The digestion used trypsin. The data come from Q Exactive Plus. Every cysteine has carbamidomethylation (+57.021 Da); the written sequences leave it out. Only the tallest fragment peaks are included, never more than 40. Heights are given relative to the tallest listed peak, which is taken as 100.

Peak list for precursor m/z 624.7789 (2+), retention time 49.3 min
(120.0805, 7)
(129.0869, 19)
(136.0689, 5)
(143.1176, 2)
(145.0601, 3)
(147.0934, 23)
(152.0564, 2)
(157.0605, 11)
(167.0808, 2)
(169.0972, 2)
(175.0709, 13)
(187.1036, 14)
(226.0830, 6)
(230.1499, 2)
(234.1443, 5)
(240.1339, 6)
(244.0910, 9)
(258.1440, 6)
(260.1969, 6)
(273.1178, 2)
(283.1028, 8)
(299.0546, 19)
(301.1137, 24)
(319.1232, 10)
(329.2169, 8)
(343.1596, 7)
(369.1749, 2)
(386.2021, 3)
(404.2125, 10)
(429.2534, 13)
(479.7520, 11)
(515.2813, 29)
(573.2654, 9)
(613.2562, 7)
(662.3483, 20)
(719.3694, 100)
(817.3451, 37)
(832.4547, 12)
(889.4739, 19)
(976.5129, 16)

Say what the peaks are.
y_2 at 260.1969 | y_5 at 613.2562 | y_7 at 817.3451 | b_2 at 175.0709 | b_4 at 319.1232 | y_3-H3PO4 at 329.2169 | y_5-H3PO4 at 515.2813 | y_6-H3PO4 at 662.3483 | y_7-H3PO4 at 719.3694 | y_8-H3PO4 at 832.4547 | y_9-H3PO4 at 889.4739 | y_10-H3PO4 at 976.5129 | b_2-H2O at 157.0605 | b_3-H2O at 244.0910 | b_4-H2O at 301.1137 | int(SG) at 145.0601 | int(SGI-H2O) at 240.1339 | int(SGI) at 258.1440 | immonium F at 120.0805

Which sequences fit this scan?
- SSSGIGFGES[+79.9663]LK [99%]

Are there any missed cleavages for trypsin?
No, none.

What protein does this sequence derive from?
Nuclear pore complex protein Nup153 (NUP153, P49790), residues 646 to 657.